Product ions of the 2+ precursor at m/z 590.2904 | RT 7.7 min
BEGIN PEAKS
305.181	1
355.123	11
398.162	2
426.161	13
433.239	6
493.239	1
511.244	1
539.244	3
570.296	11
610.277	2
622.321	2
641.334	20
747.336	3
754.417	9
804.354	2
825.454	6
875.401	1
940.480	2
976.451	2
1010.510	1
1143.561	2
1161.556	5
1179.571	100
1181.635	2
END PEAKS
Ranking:
#1 (pyro)-EGADAIAHGATGK (prob. 75%)
#2 none of these (prob. 25%)
Observed mass: 1178.566 Da
Fragment assignments:
BEGIN PEAKS
305.181	1 = y3
355.123	11 = b4
398.162	2 = a5
426.161	13 = b5
433.239	6 = y5
493.239	1 = unassigned
511.244	1 = unassigned
539.244	3 = b6
570.296	11 = y6
610.277	2 = b7
622.321	2 = unassigned
641.334	20 = y7
747.336	3 = b8
754.417	9 = y8
804.354	2 = b9
825.454	6 = y9
875.401	1 = b10
940.480	2 = y10
976.451	2 = b11
1010.510	1 = unassigned
1143.561	2 = unassigned
1161.556	5 = unassigned
1179.571	100 = prec
1181.635	2 = unassigned
END PEAKS

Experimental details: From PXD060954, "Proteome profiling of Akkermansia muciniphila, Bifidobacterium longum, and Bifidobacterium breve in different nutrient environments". Taxon: Akkermansia muciniphila ATCC BAA-835. Sample conditions: strain: ATCC BAA-835; treatment: monoculture; medium: BHI base medium; material: cell pellet; time: 24 h. Proteolysis: trypsin. MS instrument: timsTOF Pro.